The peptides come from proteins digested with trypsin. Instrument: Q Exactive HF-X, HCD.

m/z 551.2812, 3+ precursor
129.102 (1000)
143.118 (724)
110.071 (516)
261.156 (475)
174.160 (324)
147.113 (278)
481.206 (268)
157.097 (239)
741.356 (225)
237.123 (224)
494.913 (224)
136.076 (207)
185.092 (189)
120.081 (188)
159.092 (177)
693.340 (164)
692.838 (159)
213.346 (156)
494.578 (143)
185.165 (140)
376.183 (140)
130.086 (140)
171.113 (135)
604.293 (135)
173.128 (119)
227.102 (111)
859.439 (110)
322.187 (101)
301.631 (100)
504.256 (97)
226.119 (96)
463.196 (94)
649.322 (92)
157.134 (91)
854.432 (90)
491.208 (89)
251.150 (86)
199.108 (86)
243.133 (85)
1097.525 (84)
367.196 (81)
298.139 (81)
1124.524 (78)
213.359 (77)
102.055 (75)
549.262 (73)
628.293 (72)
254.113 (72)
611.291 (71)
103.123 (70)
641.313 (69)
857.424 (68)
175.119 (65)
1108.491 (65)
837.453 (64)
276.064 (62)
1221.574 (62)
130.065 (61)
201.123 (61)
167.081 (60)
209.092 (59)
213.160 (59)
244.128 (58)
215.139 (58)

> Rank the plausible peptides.
  GLPSSLNELHLDN(+0.98)NK, probability 95%

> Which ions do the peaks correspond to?
y(1)-H2O: 129.102
a(2): 143.118
H immonium: 110.071
y(2): 261.156
y(1): 147.113
int HLDN(+0.98): 481.206
y(6): 741.356
y(13)^3+ isotope: 494.913
y(12)^2+ isotope: 693.340
y(12)^2+: 692.838
y(13)^3+: 494.578
y(3): 376.183
y(1)-NH3: 130.086
b(2): 171.113
y(5): 604.293
y(11)^2+: 649.322
y(7): 854.432
y(4): 491.208
y(9): 1097.525
E immonium: 102.055
y(9)^2+: 549.262
int PSSLNE: 628.293
y(2)-NH3: 244.128